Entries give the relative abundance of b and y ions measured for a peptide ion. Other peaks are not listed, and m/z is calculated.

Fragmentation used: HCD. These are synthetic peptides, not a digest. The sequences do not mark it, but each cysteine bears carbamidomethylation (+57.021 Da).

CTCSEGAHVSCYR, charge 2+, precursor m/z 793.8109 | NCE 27
175.119 15 y1+
262.086 23 b2+
338.182 10 y2+
422.116 21 b3+
498.213 23 y3+
583.256 7 y10++
585.245 100 y4+
638.191 9 b5+
663.272 68 y11++
684.313 42 y5+
713.796 22 y12++
766.249 8 b7+
821.372 77 y6+
892.409 20 y7+
903.308 39 b8+
949.431 85 y8+
1002.377 41 b9+
1078.474 28 y9+
1089.409 9 b10+
1165.505 40 y10+
1249.439 7 b11+
1325.536 37 y11+

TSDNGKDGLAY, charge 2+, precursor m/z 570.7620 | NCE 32
182.081 100 y1+
189.087 30 b2+
253.118 40 y2+
304.114 7 b3+
418.157 3 b4+
475.178 4 b5+
480.225 2 b10++
603.273 4 b6+
666.346 4 y6+
718.300 4 b7+
723.367 14 y7+
775.322 9 b8+
837.410 12 y8+
888.406 17 b9+
952.437 19 y9+
959.443 8 b10+
1039.469 6 y10+

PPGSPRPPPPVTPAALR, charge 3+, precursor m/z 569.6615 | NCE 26
175.119 6 y1+
195.113 3 b2+
264.169 8 y5++
296.664 4 b6++
314.692 4 y6++
339.166 3 b4+
345.190 10 b7++
393.716 13 b8++
430.277 1 y4+
442.243 10 b9++
461.279 2 y9++
490.769 2 b10++
527.330 20 y5+
540.303 7 b11++
558.332 8 y11++
590.827 10 b12++
592.320 3 b6+
628.378 12 y6+
674.872 2 b14++
684.909 13 y13++
689.373 1 b7+
710.391 4 b15++
727.446 4 y7+
728.425 4 y14++
756.936 32 y15++
766.933 2 b16++
805.462 100 y16++
824.499 11 y8+
921.552 2 y9+
1115.657 2 y11+

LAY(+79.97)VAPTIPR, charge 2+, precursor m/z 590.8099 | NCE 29
175.119 3 y1+
185.128 15 b2+
272.172 17 y2+
385.256 2 y3+
428.158 46 b3+
486.303 4 y4+
527.227 24 b4+
534.268 12 y9++
583.356 100 y5+
598.264 17 b5+
654.393 51 y6+
753.462 32 y7+
796.364 1 b7+
909.448 1 b8+
996.491 41 y8+
1067.529 8 y9+

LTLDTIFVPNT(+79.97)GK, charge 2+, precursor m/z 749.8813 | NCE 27
147.113 5 y1+
215.139 26 b2+
328.223 6 b3+
443.250 15 b4+
544.298 20 b5+
586.273 16 y10++
596.244 100 y5+
657.382 10 b6+
695.312 29 y6+
842.381 80 y7+
903.519 10 b8+
955.465 20 y8+
1056.513 22 y9+
1171.539 23 y10+
1284.624 7 y11+

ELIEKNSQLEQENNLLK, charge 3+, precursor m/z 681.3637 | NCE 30
147.113 33 y1+
243.134 100 b2+
260.197 28 y2+
356.218 10 b3+
373.281 13 y3+
471.748 3 b8++
487.324 12 y4+
550.801 3 y9++
601.367 33 y5+
727.398 4 b6+
730.409 64 y6+
779.415 40 y13++
814.430 9 b7+
843.936 29 y14++
858.468 85 y7+
891.947 6 b15++
900.479 31 y15++
942.489 12 b8+
987.511 89 y8+
1055.573 6 b9+
1100.595 42 y9+
1228.653 11 y10+
1315.685 26 y11+

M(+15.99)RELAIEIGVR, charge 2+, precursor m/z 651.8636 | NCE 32
175.119 62 y1+
444.293 100 y4+
573.336 25 y5+
578.346 12 y10++
686.420 25 y6+
757.457 38 y7+
859.434 50 b7+
870.541 25 y8+
999.583 50 y9+

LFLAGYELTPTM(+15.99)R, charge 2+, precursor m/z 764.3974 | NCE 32
175.119 5 y1+
261.160 100 b2+
322.154 1 y2+
374.244 29 b3+
423.202 2 y3+
445.281 5 b4+
502.302 2 b5+
520.255 40 y4+
621.302 27 y5+
634.321 1 y11++
665.366 2 b6+
734.387 27 y6+
794.408 3 b7+
863.429 28 y7+
1026.492 15 y8+
1083.514 43 y9+
1154.551 33 y10+
1267.635 13 y11+

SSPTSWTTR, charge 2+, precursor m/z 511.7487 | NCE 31
175.071 14 b2+
175.119 4 y1+
276.167 3 y2+
377.214 11 y3+
424.717 100 y7++
468.233 2 y8++
563.294 18 y4+
650.326 65 y5+
751.373 54 y6+
848.426 49 y7+

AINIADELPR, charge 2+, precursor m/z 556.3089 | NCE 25
185.128 23 b2+
272.172 14 y2+
299.171 51 b3+
385.256 7 y3+
412.255 15 b4+
464.248 13 y8++
483.293 5 b5+
514.298 9 y4+
520.790 2 y9++
629.325 33 y5+
700.362 100 y6+
727.362 2 b7+
813.446 24 y7+
840.446 2 b8+
927.489 59 y8+